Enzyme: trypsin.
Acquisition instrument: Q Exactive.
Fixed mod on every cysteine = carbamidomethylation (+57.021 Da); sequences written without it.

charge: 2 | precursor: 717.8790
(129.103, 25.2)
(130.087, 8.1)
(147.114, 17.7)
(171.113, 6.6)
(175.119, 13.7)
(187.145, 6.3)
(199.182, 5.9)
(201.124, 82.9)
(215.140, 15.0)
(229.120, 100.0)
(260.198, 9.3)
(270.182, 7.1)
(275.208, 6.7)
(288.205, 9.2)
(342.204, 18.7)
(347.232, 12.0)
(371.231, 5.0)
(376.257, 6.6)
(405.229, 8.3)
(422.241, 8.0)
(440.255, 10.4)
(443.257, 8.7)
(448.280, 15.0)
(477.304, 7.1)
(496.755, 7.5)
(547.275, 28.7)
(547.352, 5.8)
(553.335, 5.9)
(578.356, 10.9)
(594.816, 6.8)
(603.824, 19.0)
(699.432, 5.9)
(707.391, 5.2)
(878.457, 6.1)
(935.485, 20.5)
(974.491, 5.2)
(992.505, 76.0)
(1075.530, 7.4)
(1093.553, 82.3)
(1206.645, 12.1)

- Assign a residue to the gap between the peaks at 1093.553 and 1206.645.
  That is a gap of 113.092, so it matches leucine or isoleucine (L/I) (residue mass 113.084).

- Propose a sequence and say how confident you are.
  DLLTGGGNETTTKK (0.99)

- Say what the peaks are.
  147.11 y1
275.21 y2
376.26 y3
477.30 y4
578.36 y5
707.39 y6
878.46 y8
935.49 y9
992.51 y10
496.76 y10²⁺
1093.55 y11
547.28 y11²⁺
1206.65 y12
603.82 y12²⁺
229.12 b2
342.20 b3
443.26 b4
129.10 y1-H2O
130.09 y1-NH3
974.49 y10-H2O
1075.53 y11-H2O
594.82 y12-H2O²⁺
201.12 a2
187.15 int. LT-CO
215.14 int. LT